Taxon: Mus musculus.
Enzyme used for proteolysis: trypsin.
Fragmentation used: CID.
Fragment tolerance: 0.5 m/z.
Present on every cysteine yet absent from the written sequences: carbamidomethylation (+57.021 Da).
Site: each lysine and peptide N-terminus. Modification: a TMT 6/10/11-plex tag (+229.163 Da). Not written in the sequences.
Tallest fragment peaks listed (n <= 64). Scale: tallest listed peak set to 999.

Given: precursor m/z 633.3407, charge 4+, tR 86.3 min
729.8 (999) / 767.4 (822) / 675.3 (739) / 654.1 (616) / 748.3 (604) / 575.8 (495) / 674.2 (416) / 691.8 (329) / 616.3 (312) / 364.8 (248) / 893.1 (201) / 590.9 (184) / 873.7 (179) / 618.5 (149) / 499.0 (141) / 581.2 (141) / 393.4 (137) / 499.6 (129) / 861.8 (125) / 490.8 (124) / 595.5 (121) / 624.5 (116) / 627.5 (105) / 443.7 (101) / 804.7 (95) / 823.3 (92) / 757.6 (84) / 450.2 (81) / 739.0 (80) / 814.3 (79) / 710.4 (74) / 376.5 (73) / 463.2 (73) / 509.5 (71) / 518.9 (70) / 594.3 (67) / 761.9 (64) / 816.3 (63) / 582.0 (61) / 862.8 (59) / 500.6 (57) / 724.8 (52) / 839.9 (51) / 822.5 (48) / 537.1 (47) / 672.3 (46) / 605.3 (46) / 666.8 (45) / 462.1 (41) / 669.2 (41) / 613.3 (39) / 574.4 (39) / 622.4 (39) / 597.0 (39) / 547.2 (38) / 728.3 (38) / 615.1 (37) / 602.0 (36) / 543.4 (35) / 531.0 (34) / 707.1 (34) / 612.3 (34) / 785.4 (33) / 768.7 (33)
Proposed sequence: ATAPVSFNYYGMITGPPASK - secure, 99%
Modified residues: only the fixed ones | Elemental formula: C111[13C]8H182N24[15N]2O32S | Calculated monoisotopic mass: 2529.3343 Da | Precursor mass error: -0.2 ppm | Protein match: BRO1 domain-containing protein BROX (Brox, Q8K2Q7) | Position in protein: 12-31 | Species: Mus musculus | Precursor neutral mass: 2529.334 Da | Residues whose order the peaks leave open: A1-Y10, G11-I13, P16-K20
Assignments:
* 691.8 = b11-H2O(2+)
* 364.8 = y5(2+)
* 893.1 = b15-H2O(2+)
* 873.7 = b14(2+)
* 393.4 = y6(2+)
* 823.3 = b13(2+)
* 757.6 = y12(2+) or b12-H2O(2+)
* 594.3 = y10(2+)
* 613.3 = y4-H2O
* 785.4 = y6